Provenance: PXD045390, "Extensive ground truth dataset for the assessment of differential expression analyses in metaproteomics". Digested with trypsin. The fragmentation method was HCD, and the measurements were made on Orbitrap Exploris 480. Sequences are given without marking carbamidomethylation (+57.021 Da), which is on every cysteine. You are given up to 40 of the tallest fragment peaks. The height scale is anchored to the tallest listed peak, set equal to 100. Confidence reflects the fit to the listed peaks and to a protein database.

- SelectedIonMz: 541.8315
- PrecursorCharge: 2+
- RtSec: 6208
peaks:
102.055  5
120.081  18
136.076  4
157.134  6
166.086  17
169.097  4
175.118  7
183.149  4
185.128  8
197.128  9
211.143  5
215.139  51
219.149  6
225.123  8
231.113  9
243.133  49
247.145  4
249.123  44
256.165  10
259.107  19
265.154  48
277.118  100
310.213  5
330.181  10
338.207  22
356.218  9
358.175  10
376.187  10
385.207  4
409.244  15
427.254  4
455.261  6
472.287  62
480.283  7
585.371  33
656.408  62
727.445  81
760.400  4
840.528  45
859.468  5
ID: ELLAALPSLR
Certainty: 0.99
Elemental formula: C49H87N13O14; Calculated mass: 1081.6495 Da; Precursor mass error: -1.0 ppm; Matched intensity: 60%; Cleavages seen: 6 of 9; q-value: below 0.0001
Marked peaks:
102.055	a1
157.134	LA-CO internal
175.118	y1
183.149	LP-CO internal
185.128	LA internal
211.143	LP internal
215.139	a2
225.123	b2-H2O
243.133	b2
256.165	LAA internal
338.207	b3-H2O
356.218	b3
409.244	b4-H2O
427.254	b4
455.261	y4-NH3
472.287	y4
480.283	b5-H2O
585.371	y5
656.408	y6
727.445	y7
840.528	y8